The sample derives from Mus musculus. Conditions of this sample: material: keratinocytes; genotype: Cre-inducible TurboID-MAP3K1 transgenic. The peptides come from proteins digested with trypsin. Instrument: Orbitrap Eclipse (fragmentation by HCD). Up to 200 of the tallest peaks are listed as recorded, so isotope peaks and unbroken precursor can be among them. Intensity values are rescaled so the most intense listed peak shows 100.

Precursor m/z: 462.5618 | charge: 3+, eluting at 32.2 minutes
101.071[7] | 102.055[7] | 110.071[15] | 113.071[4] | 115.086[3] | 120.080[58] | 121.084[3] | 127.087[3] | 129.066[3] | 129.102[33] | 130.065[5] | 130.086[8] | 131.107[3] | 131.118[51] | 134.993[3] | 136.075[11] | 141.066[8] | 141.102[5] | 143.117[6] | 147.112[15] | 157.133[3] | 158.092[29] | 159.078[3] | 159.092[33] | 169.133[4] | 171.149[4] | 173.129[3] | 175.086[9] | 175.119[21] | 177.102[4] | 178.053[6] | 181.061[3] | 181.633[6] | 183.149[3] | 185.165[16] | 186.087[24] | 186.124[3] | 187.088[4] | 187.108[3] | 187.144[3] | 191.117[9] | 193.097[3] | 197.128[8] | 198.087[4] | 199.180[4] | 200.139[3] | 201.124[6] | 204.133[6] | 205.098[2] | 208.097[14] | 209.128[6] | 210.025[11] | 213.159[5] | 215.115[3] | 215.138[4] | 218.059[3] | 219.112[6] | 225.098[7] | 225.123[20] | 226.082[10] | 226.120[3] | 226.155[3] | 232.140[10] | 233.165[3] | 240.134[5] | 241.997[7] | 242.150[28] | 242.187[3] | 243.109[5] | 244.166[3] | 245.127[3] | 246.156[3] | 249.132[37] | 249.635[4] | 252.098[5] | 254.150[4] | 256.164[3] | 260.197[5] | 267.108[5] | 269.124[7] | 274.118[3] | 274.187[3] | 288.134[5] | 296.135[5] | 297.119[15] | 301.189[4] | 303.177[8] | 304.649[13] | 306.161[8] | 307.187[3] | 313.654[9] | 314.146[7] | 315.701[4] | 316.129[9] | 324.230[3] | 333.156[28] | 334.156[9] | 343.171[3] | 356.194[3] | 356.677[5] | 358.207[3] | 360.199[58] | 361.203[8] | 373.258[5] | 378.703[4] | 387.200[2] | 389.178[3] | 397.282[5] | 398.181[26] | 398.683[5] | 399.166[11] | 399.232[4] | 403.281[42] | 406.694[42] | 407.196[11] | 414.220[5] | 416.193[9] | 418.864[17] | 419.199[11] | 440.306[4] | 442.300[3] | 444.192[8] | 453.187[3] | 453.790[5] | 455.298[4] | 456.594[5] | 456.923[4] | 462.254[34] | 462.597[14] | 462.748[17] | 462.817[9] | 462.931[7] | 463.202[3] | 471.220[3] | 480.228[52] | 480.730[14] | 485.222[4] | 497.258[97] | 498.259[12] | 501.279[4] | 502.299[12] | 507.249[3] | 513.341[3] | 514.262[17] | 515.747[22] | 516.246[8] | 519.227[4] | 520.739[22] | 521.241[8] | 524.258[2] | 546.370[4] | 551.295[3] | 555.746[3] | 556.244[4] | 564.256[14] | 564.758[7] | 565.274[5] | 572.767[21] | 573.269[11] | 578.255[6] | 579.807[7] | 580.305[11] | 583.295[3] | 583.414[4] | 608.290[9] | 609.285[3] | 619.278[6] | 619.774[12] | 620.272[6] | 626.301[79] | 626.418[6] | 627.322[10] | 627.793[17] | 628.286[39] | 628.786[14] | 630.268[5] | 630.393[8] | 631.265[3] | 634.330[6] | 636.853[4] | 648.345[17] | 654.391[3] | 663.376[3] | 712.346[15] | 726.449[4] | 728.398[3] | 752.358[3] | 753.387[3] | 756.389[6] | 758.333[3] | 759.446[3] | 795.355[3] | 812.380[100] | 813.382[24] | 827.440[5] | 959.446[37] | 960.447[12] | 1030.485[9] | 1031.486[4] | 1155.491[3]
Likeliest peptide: LQNAFWEHGAGR
How sure: 99%
Next best: none in contention
Calculated monoisotopic mass: 1384.6636 Da | Error: -0.0 ppm | Intensity explained: 56% | Cleavages seen: 10 of 11 | Protein: RelA-associated inhibitor (Ppp1r13l, Q5I1X5) | Protein positions: 377-388 | Protein's organism: Mus musculus | Observed mass: 1384.664 Da
Peak labels:
  175.12 y1
  232.14 y2
  303.18 y3
  360.20 y4
  497.26 y5
  249.13 y5²⁺
  626.30 y6
  313.65 y6²⁺
  812.38 y7
  406.69 y7²⁺
  959.45 y8
  480.23 y8²⁺
  1030.49 y9
  515.75 y9²⁺
  572.77 y10²⁺
  242.15 b2
  356.19 b3
  158.09 y1-NH3
  215.12 y2-NH3
  343.17 y4-NH3
  608.29 y6-H2O
  304.65 y6-H2O²⁺
  795.36 y7-NH3
  398.18 y7-NH3²⁺
  471.22 y8-H2O²⁺
  564.26 y10-NH3²⁺
  627.79 y11-H2O²⁺
  628.29 y11-NH3²⁺
  225.12 b2-NH3
  129.07 GA internal
  186.09 NA internal
  191.12 AF-CO internal
  219.11 AF internal
  243.11 QN internal
  267.11 EH internal
  288.13 WE-CO internal
  306.16 FW-CO internal
  314.15 QNA internal
  316.13 WE internal
  333.16 NAF internal
  334.16 FW internal
  453.19 WEH internal
  101.07 Q immonium
  102.06 E immonium
  110.07 H immonium
  120.08 F immonium
  159.09 W immonium
  121.08 F immonium iso1
  187.09 NA internal iso1
  249.64 y5²⁺ iso1
  361.20 y4 iso1
  398.68 y7-NH3²⁺ iso1
  407.20 y7²⁺ iso1
  480.73 y8²⁺ iso1
  498.26 y5 iso1
  516.25 y9²⁺ iso1
  564.76 y10-NH3²⁺ iso1
  573.27 y10²⁺ iso1
  628.79 y11-NH3²⁺ iso1
  813.38 y7 iso1
  960.45 y8 iso1
  1031.49 y9 iso1